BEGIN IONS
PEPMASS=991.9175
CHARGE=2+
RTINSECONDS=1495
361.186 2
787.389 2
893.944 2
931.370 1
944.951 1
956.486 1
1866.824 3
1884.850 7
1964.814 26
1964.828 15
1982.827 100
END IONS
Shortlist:
  ERVPDS(ph)PS(ph)PAPSLEEGR (55%)
  another sequence or form (45%)
Precursor neutral mass: 1981.820 Da
Marked peaks:
361.186  y3
787.389  y7
1982.827  prec

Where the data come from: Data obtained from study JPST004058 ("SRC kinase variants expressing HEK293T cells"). Material from Homo sapiens was analysed. Experimental condition: strain: HEK293T; material: cell lysate; extract: TiO2 phosphopeptide enrichment. For digestion, trypsin was used.